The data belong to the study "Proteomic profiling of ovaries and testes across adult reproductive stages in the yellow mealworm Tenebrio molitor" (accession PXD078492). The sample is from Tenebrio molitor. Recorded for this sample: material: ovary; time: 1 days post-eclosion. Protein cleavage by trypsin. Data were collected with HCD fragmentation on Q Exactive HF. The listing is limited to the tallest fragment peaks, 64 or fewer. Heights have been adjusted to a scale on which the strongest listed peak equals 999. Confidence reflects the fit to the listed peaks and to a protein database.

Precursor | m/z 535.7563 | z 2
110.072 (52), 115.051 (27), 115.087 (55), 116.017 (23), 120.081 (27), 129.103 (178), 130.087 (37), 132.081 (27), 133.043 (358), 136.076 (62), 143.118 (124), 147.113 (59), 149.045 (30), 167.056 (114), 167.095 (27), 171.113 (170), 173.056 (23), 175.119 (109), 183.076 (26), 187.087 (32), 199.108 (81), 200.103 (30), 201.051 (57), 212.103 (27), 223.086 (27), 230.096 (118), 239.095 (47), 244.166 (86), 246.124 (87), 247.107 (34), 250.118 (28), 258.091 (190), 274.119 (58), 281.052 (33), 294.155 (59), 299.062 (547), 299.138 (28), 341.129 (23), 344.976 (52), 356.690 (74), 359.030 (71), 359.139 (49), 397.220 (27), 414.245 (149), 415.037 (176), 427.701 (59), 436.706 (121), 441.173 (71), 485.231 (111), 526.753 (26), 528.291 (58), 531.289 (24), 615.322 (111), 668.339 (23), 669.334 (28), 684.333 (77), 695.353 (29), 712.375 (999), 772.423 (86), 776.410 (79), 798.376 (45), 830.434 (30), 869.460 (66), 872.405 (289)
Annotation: 133.043 [immonium C(cam)]; 171.113 [a2]; 175.119 [y1]; 199.108 [b2]; 212.103 [internal-NP]; 230.096 [internal-PC[+57.0215]-28]; 258.091 [internal-PC[+57.0215]]; 299.138 [internal-PSN]; 341.129 [b3-18]; 356.690 [y7^2+]; 359.139 [b3]; 397.220 [y4-17]; 414.245 [y4]; 427.701 [y8-18^2+]; 436.706 [y8^2+]; 485.231 [y9^2+]; 526.753 [p-18^2+]; 528.291 [y5]; 615.322 [y6]; 695.353 [y7-17]; 712.375 [y7]; 872.405 [y8]
Rank 1: TPC[+57.0215]PSNPAAR, probability 99%
Mods: carbamidomethylation on C3 | Calculated monoisotopic mass: 1069.4975 Da | Bond coverage: 7 of 9 | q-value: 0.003 | Source protein: Probable hydroxyacid-oxoacid transhydrogenase, mitochondrial (GEV33_005195, A0A8J6LF28) | Protein positions: 911-920 | Residues whose order the peaks leave open: P7-A9